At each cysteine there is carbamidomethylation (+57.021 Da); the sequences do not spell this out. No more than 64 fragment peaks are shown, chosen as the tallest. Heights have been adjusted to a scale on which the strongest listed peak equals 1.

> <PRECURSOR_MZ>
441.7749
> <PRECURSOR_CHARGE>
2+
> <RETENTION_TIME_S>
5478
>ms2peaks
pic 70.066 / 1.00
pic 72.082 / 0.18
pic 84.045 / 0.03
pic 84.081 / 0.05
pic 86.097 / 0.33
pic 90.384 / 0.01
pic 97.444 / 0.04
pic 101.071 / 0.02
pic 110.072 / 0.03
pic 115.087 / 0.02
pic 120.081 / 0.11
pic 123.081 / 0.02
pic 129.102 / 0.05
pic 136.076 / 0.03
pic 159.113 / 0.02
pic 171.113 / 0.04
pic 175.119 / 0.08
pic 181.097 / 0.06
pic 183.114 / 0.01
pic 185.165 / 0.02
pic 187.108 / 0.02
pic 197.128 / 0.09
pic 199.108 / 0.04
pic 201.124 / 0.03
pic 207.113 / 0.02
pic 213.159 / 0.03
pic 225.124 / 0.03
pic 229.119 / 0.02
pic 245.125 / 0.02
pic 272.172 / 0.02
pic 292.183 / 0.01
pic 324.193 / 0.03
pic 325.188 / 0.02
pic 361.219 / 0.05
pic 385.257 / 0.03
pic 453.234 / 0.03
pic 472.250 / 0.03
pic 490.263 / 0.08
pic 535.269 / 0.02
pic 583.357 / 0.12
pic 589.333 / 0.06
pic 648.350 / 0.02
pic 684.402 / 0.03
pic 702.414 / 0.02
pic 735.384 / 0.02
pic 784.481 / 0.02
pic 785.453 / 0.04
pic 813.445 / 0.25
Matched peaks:
  175.12 y1
  385.26 y3
  583.36 y5
  292.18 y5^2
  187.11 b2
  159.11 a2
  171.11 internal-PT-CO
  181.10 internal-PT-H2O
  183.11 internal-SL-H2O
  199.11 internal-PT
  201.12 internal-SL
  70.07 Imm-P
  72.08 Imm-V
  86.10 Imm-L/I
Rank 1: VSLPTPLR [good, 90%]
Chemical formula: C40H71N11O11
Calculated mass: 881.5335 Da
Error: +2.0 ppm
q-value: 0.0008
Protein: 8-oxo-dGDP phosphatase NUDT18 (Nudt18, Q3U2V3)
Protein positions: 148-155
Taxon: Mus musculus
Neutral mass: 881.535 Da
Residues the ladder does not order: V1-S2, P4-T5, P6-L7

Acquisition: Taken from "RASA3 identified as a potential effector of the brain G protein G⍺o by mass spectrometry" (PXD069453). Taxon: Mus musculus. Sample conditions: material: whole brain lysate immunoprecipitate; treatment: anti-Gαo IP, GDP; dose: 100 µM nucleotide; extract: gel plug in-gel tryptic digest. Proteolysis was carried out with trypsin. Acquired on Q Exactive Plus with HCD.